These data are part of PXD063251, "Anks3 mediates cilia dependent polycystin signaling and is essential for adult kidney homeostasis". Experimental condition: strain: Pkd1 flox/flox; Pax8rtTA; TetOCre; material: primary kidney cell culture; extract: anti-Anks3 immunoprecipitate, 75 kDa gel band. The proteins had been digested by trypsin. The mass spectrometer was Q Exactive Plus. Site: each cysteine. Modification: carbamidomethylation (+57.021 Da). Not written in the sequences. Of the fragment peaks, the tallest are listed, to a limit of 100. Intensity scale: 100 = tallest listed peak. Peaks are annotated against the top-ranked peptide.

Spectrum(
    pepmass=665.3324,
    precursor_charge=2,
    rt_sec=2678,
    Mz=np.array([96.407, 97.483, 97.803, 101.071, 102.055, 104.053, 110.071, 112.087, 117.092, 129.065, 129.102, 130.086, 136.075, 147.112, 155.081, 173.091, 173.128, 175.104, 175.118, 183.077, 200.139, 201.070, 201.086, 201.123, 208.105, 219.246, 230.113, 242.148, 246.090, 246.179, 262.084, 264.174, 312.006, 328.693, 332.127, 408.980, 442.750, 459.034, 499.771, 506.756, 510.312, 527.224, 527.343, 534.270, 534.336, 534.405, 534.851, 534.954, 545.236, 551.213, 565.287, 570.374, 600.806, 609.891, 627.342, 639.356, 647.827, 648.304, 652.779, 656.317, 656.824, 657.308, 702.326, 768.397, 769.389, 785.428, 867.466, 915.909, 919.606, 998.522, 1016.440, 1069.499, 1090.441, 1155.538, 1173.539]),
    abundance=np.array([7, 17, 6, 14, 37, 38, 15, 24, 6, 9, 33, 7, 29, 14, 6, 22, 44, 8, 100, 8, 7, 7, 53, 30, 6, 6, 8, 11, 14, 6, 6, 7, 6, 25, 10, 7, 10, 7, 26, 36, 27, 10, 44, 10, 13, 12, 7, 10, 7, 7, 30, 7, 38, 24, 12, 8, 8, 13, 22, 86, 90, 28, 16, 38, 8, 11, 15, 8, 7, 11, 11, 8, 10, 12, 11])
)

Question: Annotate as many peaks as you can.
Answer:
175.118 → y1
527.343 → y4
328.693 → y5^2
785.428 → y6
442.750 → y7^2
998.522 → y8
499.771 → y8^2
565.287 → y9^2
600.806 → y10^2
201.086 → b2
332.127 → b3
545.236 → b5
1155.538 → b10
510.312 → y4-NH3
639.356 → y5-NH3
768.397 → y6-NH3
867.466 → y7-NH3
183.077 → b2-H2O
527.224 → b5-H2O
102.055 → a1
173.091 → a2
656.317 → precursor-H2O^2
656.824 → precursor-NH3^2
246.090 → internal-MN
104.053 → imm M
112.087 → imm R-NH3

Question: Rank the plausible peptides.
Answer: EAMNVEEPVRR
Certainty: firm, 99%

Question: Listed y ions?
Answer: y1, y4, y5, y6, y7, y8, y9 and y10.

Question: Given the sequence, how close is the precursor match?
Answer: Computed m/z 665.3326, giving -0.3 ppm error.

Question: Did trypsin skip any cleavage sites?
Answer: The enzyme failed to cut after R10, giving a count of 1.

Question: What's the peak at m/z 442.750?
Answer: m/z 442.750 is assigned as y7^2, that is, the last 7 residues (VEEPVRR), charge 2+.